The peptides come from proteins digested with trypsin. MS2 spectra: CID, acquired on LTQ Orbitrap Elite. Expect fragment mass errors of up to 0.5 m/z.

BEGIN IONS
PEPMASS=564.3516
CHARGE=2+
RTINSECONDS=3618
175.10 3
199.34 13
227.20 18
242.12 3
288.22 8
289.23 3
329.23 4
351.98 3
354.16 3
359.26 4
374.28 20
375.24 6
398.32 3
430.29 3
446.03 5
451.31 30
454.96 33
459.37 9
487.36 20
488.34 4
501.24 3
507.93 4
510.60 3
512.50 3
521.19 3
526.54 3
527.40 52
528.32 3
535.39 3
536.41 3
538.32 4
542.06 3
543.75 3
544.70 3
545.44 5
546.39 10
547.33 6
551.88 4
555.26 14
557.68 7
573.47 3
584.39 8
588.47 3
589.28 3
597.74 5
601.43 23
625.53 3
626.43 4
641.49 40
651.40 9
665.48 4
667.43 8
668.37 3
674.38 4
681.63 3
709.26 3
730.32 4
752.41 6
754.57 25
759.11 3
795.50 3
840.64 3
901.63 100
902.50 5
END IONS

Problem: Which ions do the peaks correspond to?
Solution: 175.10 -> y1, 288.22 -> y2, 359.26 -> y3, 430.29 -> y4, 527.40 -> y5, 641.49 -> y6, 754.57 -> y7, 901.63 -> y8, 451.31 -> y8++, 227.20 -> b2, 374.28 -> b3, 487.36 -> b4, 601.43 -> b5, 840.64 -> b8, 584.39 -> b5-NH3, 752.41 -> b7-NH3, 199.34 -> a2, 459.37 -> a4, 573.47 -> a5, 555.26 -> parent-H2O++, 375.24 -> b3 M+1, 488.34 -> b4 M+1, 528.32 -> y5 M+1, 902.50 -> y8 M+1

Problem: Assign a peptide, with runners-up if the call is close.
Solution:
1) IIFLNPAAIR | 99%

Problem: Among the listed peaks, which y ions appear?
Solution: y1, y2, y3, y4, y5, y6, y7 and y8.